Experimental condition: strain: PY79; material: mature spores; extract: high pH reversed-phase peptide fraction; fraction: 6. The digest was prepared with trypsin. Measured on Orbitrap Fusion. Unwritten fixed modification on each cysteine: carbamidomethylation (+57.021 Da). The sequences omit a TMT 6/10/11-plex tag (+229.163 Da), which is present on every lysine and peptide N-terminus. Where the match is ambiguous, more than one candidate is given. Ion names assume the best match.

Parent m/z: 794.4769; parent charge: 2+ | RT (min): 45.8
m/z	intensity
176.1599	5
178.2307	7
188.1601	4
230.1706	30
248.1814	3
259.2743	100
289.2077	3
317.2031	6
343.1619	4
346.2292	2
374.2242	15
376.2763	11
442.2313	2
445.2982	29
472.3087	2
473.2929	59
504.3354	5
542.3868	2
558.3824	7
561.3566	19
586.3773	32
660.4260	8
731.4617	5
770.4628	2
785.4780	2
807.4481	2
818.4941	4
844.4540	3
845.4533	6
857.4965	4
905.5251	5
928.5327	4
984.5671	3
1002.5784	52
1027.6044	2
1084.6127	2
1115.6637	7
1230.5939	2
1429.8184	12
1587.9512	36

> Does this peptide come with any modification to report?
The answer is no.

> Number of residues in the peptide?
Its length is 12 residues.

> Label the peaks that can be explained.
ion	m/z
y1+ +K	376.2763
y2+ +Q	504.3354
y3+ +G	561.3566
y4+ +V	660.4260
y5+ +A	731.4617
y6+ +S	818.4941
y7+ +S	905.5251
y8+ +P	1002.5784
y9+ +I	1115.6637
b1+ +S	317.2031
b2+ +G	374.2242
b3+ +V	473.2929
b4+ +I	586.3773
b6+ +PS	770.4628
b7+ +S	857.4965
b8+ +A	928.5327
b9+ +V	1027.6044
b10+ +G	1084.6127
y8-H2O+	984.5671
a1+	289.2077
a2+	346.2292
a3+	445.2982
a4+	558.3824
precursor-H2O++	785.4780
precursor+	1587.9512
internal-PSSA	343.1619
internal-PSSAV	442.2313
whole tag	230.1706

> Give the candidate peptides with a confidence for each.
SGVIPSSAVGQK
Confidence: confident

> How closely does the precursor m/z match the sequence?
The error is -0.3 ppm relative to the theoretical m/z of 794.4772.

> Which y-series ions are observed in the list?
y1, y2, y3, y4, y5, y6, y7, y8 and y9.